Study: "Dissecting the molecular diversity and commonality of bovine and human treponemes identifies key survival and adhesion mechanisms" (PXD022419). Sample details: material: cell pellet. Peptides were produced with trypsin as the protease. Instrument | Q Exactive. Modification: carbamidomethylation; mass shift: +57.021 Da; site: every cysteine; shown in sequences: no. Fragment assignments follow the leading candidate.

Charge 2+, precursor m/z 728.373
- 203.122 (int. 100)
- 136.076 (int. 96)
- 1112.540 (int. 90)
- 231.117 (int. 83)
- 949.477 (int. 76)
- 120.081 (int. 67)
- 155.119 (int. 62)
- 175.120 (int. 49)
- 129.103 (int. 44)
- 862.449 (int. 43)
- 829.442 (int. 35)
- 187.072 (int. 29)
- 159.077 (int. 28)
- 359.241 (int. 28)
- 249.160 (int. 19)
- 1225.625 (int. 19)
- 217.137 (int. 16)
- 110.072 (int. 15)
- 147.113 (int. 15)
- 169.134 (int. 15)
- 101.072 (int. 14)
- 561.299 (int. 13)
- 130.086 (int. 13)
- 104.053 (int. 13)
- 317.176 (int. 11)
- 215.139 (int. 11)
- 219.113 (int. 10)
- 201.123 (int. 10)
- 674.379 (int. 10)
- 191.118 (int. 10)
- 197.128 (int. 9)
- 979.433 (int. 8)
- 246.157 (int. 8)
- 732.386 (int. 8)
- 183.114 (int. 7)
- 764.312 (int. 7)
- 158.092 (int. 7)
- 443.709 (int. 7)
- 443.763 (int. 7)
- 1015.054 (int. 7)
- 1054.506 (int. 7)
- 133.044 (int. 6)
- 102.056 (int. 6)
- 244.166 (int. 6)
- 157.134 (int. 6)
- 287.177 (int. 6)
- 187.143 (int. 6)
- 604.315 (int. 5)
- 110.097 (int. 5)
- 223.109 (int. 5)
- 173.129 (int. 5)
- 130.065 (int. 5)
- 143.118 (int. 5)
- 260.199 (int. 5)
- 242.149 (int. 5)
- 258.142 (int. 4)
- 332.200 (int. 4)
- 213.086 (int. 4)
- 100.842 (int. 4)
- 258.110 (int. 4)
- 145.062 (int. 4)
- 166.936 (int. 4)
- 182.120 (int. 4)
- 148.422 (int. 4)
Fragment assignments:
- y1, 175.12
- y2, 246.16
- y3, 359.24
- y5, 561.30
- y6, 674.38
- y8, 862.45
- y9, 949.48
- y10, 1112.54
- y11, 1225.63
- b2, 231.12
- y1-NH3, 158.09
- y11-H2O++, 604.32
- a2, 203.12
- int(SG), 145.06
- int(IS-CO), 173.13
- int(IS-H2O), 183.11
- int(IS), 201.12
- imm(M), 104.05
- imm(Y), 136.08
Putative peptide: VMIYSGMISDIAR
Est. probability: 99%
Formula: C63H106N16O19S2
Theoretical neutral mass: 1454.7262 Da
Bond coverage: 9 of 12
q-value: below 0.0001
Measured neutral mass: 1454.731 Da